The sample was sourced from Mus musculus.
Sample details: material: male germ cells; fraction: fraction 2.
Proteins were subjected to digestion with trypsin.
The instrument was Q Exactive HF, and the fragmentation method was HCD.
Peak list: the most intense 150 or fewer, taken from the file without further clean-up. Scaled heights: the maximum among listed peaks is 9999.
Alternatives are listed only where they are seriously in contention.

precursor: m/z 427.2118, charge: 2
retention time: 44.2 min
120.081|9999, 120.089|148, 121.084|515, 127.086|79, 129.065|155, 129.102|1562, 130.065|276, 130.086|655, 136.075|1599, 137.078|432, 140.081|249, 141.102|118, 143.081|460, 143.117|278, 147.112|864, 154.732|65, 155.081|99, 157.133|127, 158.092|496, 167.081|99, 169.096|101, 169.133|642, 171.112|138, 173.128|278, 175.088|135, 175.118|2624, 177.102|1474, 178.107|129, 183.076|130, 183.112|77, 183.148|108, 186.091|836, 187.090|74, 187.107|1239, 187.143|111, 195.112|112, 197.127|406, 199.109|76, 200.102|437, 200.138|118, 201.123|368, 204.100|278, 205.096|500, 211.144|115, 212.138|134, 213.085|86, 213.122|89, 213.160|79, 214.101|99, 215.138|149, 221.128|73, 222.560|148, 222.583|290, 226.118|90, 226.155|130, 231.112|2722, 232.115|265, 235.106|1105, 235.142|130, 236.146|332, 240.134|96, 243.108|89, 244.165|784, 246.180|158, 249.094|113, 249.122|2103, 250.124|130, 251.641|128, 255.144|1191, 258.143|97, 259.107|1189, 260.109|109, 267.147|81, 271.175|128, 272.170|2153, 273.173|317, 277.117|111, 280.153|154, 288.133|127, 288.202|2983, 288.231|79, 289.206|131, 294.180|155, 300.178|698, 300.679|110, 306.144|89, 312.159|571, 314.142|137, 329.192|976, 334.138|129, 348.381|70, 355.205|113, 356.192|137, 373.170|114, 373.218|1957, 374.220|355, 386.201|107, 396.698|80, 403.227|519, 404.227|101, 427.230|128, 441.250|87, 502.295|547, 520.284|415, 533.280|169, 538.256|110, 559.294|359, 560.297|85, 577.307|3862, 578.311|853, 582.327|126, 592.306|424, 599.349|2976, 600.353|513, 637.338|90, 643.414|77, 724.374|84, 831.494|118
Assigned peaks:
mz,ion
120.081,F immonium
121.084,F immonium 13C
158.092,y1-17
171.112,internal-TP-28
175.118,y1
177.102,internal-FG-28
178.107,internal-FG-28 13C
199.109,internal-TP
205.096,internal-FG
249.122,a2
250.124,a2 13C
251.641,y4-18^2+
255.144,y2-17
259.107,b2-18
260.109,b2-18 13C
272.170,y2
273.173,y2 13C
277.117,b2
280.153,y5-18^2+
306.144,a3
334.138,b3
355.205,y3-18
356.192,y3-17
373.218,y3
374.220,y3 13C
520.284,y4
559.294,y5-18
560.297,y5-18 13C
577.307,y5
578.311,y5 13C
724.374,y6
Proposed sequence: EFGFTPR
Estimated probability: 98%
Also possible: -
Elemental formula: C40H56N10O11; Mass error: -4.6 ppm; Intensity explained: 49%; Bond coverage: 6 of 6; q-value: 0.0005; Protein match: Probable ATP-dependent DNA helicase HFM1 (Hfm1, D3Z4R1); Protein positions: 1207-1213; Species: Mus musculus; Neutral mass: 852.409 Da